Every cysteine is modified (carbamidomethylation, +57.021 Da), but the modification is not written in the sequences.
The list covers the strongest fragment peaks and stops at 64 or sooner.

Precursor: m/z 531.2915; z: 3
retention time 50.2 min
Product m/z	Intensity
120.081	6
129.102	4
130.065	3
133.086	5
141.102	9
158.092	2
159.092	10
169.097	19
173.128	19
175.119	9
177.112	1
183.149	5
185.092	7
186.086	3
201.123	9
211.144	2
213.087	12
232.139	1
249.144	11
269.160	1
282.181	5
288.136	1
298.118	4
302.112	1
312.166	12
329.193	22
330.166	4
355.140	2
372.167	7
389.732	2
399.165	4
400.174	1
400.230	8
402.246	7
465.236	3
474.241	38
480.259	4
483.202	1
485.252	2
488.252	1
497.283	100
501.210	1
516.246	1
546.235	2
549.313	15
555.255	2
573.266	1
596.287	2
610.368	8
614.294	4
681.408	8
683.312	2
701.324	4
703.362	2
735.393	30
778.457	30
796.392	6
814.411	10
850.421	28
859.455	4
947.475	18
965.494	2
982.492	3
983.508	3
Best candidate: TVEWGQLPALPAPGR - confident
Modified residues: none
Formula: C73H114N20O20
Theoretical neutral mass: 1590.8518 Da
Precursor mass error: +0.5 ppm
Source protein: Kelch-like protein 33 (KLHL33, A6NCF5)
Location: 247-261
Neutral mass: 1590.853 Da
Peaks accounted for:
- internal PA-CO, 141.10
- y1-NH3, 158.09
- imm W, 159.09
- internal PA, 169.10
- a2, 173.13
- y1, 175.12
- internal LP-CO, 183.15
- internal GQ, 186.09
- b2, 201.12
- internal LP, 211.14
- y2, 232.14
- y5^2, 249.14
- internal LPA, 282.18
- y3-NH3, 312.17
- y3, 329.19
- b3, 330.17
- internal WGQ, 372.17
- y8^2, 389.73
- y4, 400.23
- y5-NH3, 480.26
- internal WGQL, 485.25
- a4, 488.25
- y5, 497.28
- internal EWGQ, 501.21
- b4, 516.25
- b5-H2O, 555.26
- b5, 573.27
- y6, 610.37
- y7, 681.41
- b6-H2O, 683.31
- b6, 701.32
- y8, 778.46
- b7-H2O, 796.39
- b7, 814.41
- b9, 982.49

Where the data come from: Sample organism: Homo sapiens. The proteins were cleaved with trypsin. MS/MS fragmentation: HCD.